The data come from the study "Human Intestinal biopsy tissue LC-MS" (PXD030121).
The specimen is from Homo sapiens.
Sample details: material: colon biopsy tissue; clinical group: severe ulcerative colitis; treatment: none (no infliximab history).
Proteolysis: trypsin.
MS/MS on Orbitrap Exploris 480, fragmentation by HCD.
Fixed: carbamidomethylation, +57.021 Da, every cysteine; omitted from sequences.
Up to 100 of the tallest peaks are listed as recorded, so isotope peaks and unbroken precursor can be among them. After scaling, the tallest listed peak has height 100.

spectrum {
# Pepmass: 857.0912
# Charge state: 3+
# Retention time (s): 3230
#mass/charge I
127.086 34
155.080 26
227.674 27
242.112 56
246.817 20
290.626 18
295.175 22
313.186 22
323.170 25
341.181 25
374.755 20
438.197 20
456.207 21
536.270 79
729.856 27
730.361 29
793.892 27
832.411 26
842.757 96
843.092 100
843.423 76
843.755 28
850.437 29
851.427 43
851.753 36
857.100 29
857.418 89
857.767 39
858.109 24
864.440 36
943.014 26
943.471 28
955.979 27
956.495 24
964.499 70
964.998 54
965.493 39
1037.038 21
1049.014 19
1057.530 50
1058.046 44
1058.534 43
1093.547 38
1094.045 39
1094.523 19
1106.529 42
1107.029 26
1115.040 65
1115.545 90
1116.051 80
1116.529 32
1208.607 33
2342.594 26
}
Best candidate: GPSVDWGK[+43.0058]IQRPPEDSIQPYEK (40%)
Observed mass: 2568.252 Da
Peak assignments:
127.09 → a2
155.08 → b2
242.11 → b3
313.19 → a4
323.17 → b4-H2O
341.18 → b4
438.20 → b5-H2O
456.21 → b5
536.27 → y4
729.86 → y12²⁺
730.36 → y12²⁺ 13C
793.89 → y13²⁺
850.44 → y14²⁺
851.43 → prec-NH3³⁺
864.44 → y7
955.98 → y16-NH3²⁺
964.50 → y16²⁺
965.00 → y16²⁺ 13C
965.49 → y16²⁺ 13C2
1049.01 → y17-NH3²⁺
1057.53 → y17²⁺
1093.55 → b10-H2O
1094.52 → b10-NH3
1106.53 → y18-NH3²⁺
1107.03 → y18-NH3²⁺ 13C
1115.04 → y18²⁺
1115.55 → y18²⁺ 13C
1116.05 → y18²⁺ 13C2